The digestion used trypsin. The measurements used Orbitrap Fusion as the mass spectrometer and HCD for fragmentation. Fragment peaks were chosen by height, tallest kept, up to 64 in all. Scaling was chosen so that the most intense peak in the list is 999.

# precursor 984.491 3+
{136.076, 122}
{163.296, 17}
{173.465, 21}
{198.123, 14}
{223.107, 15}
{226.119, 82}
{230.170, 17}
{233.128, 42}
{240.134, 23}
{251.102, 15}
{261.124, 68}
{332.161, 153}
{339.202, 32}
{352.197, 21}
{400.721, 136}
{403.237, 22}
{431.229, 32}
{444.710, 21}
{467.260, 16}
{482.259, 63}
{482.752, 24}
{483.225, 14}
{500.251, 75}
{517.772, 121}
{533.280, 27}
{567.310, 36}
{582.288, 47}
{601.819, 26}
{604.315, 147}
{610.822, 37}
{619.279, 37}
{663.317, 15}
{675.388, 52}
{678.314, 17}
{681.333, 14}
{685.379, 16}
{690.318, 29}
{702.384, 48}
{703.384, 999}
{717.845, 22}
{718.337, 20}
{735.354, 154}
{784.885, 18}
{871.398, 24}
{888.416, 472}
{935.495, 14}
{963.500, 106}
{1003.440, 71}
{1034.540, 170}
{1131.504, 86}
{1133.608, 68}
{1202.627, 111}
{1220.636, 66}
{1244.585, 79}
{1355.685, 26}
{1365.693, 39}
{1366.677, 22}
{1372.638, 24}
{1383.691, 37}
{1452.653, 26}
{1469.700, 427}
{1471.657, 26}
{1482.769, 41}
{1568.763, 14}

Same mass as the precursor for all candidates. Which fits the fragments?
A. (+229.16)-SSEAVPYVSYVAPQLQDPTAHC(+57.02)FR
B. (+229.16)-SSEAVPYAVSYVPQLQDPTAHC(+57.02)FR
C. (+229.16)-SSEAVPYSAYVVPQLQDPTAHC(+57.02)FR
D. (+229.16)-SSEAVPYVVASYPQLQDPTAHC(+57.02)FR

Which one? B, (+229.16)-SSEAVPYAVSYVPQLQDPTAHC(+57.02)FR.

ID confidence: confident
Fragment matches: y4 = 619.28, y5 = 690.32, y7 = 888.42, y7++ = 444.71, y8 = 1003.44, y9 = 1131.50, y10 = 1244.59, y11 = 1372.64, y12 = 1469.70, y12++ = 735.35, y13 = 1568.76, y13++ = 784.89, b3 = 533.28, b4 = 604.32, b5 = 703.38, b7 = 963.50, b8 = 1034.54, b9 = 1133.61, b10 = 1220.64, b11 = 1383.69, b12 = 1482.77, y7-NH3 = 871.40, y11-NH3++ = 678.31, y12-NH3 = 1452.65, b5-H2O = 685.38, b10-H2O = 1202.63, b11-H2O = 1365.69, a5 = 675.39, int. PQ-CO = 198.12, int. SY-CO = 223.11, int. PQ = 226.12, int. PY-CO = 233.13, int. SY = 251.10, int. PY = 261.12, int. PYA = 332.16, int. PQL = 339.20, int. AVPY = 431.23, int. PQLQ = 467.26, int. PQLQD = 582.29, immonium Y = 136.08, cleaved tag = 230.17